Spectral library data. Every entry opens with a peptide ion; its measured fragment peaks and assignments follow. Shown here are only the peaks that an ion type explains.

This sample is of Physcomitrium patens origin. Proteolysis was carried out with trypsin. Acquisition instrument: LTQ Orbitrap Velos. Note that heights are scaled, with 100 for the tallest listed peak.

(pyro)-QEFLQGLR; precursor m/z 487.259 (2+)
(473.282, 100.00) <y4>
(586.365, 55.81) <y5>
(345.223, 54.44) <y3>
(733.435, 27.93) <y6>
(456.255, 27.69) <y4-NH3>
(388.150, 19.37) <b3>
(569.340, 6.38) <y5-NH3>
(175.118, 6.07) <y1>
(233.164, 5.08) <FL-CO internal>
(360.158, 3.34) <a3>
(241.081, 2.88) <b2>
(686.315, 2.85) <b6>
(288.202, 2.67) <y2>
(501.234, 2.41) <b4>
(261.160, 1.96) <FL internal>
(242.150, 1.70) <LQ internal>
(328.198, 1.56) <y3-NH3>
(213.088, 1.41) <a2>
(293.685, 1.18) <y5++>
ID confidence: very strong, 99%

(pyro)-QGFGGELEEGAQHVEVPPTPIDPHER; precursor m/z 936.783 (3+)
(1158.591, 100.00) <y10>
(1650.736, 68.31) <b16>
(1551.671, 45.19) <b15>
(1061.540, 21.14) <y9>
(863.435, 18.15) <y7>
(538.273, 15.39) <y4>
(2137.030, 11.38) <y19>
(2250.138, 9.45) <y20>
(559.216, 8.30) <b6>
(621.322, 5.28) <PPTPID internal>
(1323.548, 4.16) <b13>
(1257.650, 4.02) <y11>
(1386.703, 3.36) <y12>
(1878.977, 3.24) <y17>
(430.172, 2.82) <b5>
(964.490, 2.64) <y8>
(1140.582, 1.98) <y10-H2O>
(672.294, 1.89) <b7>
(373.153, 1.62) <b4>
ID confidence: very strong, 99%

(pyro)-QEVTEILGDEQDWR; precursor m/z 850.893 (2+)
(905.375, 100.00) <y7>
(1018.459, 75.10) <y8>
(1131.544, 34.91) <y9>
(552.232, 17.70) <b5-H2O>
(423.189, 12.04) <b4-H2O>
(570.240, 10.93) <b5>
(733.325, 9.82) <y5>
(441.198, 6.33) <b4>
(361.199, 6.05) <y2>
(231.098, 2.14) <TE internal>
(340.150, 1.58) <b3>
(312.155, 1.32) <a3>
(213.087, 1.27) <a2>
ID confidence: very strong, 99%